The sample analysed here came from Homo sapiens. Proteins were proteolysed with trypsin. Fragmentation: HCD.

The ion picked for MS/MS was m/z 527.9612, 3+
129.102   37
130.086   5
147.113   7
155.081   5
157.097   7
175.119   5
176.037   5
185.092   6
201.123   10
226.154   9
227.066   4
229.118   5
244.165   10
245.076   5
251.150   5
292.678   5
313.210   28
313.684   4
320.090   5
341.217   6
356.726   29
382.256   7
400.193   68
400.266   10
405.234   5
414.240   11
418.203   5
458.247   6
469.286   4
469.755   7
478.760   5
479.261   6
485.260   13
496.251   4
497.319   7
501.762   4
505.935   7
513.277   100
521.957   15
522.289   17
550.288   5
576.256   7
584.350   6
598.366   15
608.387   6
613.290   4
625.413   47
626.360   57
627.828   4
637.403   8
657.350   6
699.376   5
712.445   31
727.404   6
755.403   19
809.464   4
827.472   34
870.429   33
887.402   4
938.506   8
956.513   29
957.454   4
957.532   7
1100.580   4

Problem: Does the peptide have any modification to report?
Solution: None.

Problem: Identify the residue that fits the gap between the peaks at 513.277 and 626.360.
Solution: That is a gap of 113.083, so it matches leucine or isoleucine (L/I) (residue mass 113.084).

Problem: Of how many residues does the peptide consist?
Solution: The peptide is 14 residues long.

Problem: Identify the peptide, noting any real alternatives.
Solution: RAGDLLEDSPKRPK (prob. 0.99)

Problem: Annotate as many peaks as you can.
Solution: 147.113 is y1, 244.165 is y2, 400.266 is y3, 625.413 is y5, 313.210 is y5 2+, 712.445 is y6, 356.726 is y6 2+, 827.472 is y7, 414.240 is y7 2+, 956.513 is y8, 478.760 is y8 2+, 400.193 is b4, 513.277 is b5, 626.360 is b6, 313.684 is b6 2+, 755.403 is b7, 870.429 is b8, 957.454 is b9, 129.102 is y1-H2O, 130.086 is y1-NH3, 226.154 is y2-H2O, 382.256 is y3-H2O, 608.387 is y5-NH3, 809.464 is y7-H2O, 405.234 is y7-H2O 2+, 938.506 is y8-H2O, 469.755 is y8-H2O 2+, 496.251 is b5-NH3, 598.366 is a6, 727.404 is a7, 521.957 is parent-H2O 3+, 522.289 is parent-NH3 3+, 157.097 is SP-CO internal, 185.092 is SP internal, 201.123 is DL-CO internal, 227.066 is ED-H2O internal, 229.118 is DL internal, 245.076 is ED internal, 469.286 is SPKR internal, 479.261 is y8 2+ M+1

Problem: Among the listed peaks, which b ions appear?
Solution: b4, b5, b6, b7, b8 and b9.

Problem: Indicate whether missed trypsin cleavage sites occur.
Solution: 2, after R1 and K11.